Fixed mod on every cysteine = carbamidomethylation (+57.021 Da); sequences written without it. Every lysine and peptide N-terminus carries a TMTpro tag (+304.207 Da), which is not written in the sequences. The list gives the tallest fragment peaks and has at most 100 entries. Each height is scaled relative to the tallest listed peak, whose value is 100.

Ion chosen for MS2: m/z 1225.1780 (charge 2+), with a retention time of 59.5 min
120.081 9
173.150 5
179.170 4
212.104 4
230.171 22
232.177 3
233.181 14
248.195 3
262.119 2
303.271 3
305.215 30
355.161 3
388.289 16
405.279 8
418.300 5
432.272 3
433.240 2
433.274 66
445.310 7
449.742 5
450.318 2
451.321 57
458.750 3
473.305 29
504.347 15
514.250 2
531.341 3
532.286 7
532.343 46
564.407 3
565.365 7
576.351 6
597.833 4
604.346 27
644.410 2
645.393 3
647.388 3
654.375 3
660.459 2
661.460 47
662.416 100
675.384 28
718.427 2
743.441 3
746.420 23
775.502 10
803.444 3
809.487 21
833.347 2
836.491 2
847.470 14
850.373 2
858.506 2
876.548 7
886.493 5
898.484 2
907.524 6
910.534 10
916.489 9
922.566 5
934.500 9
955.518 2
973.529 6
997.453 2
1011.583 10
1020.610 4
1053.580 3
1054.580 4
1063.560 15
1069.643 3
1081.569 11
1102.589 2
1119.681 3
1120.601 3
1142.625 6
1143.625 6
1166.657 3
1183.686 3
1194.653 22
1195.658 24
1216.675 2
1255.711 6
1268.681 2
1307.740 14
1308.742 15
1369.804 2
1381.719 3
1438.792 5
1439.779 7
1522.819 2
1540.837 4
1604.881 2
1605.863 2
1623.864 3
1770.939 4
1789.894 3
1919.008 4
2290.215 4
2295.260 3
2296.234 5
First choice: PAMAATSFILMTTFPNK - 99%
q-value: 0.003
Source protein: NSFL1 cofactor p47 (NSFL1C, Q9UNZ2)
Protein's organism: Homo sapiens
Measured neutral mass: 2448.341 Da
Residues the ladder does not order: P1-A2
Peak identities:
120.08	F immonium
212.10	internal PN
305.22	whole tag
445.31	a(2)
451.32	y(1)
473.31	b(2)
565.37	y(2)
576.35	a(3)
604.35	b(3)
644.41	y(3)-H2O
645.39	y(3)-NH3
647.39	a(4)
662.42	y(3)
675.38	b(4)
718.43	a(5)
746.42	b(5)
809.49	y(4)
847.47	b(6)
910.53	y(5)
916.49	b(7)-H2O
934.50	b(7)
1011.58	y(6)
1053.58	a(8)
1063.56	b(8)-H2O
1081.57	b(8)
1142.63	y(7)
1143.63	y(7) 13C
1166.66	a(9)
1194.65	b(9)
1195.66	b(9) 13C
1216.68	p-NH3 2+
1255.71	y(8)
1307.74	b(10)
1308.74	b(10) 13C
1438.79	b(11)

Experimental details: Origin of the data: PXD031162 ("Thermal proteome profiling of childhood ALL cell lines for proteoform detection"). Sampled organism(s): Homo sapiens. Conditions of this sample: material: cells; health: childhood B cell precursor acute lymphoblastic leukemia; extract: soluble protein after heat treatment; fraction: 56. Protein cleavage by trypsin. MS2 spectra: HCD, acquired on Q Exactive HF.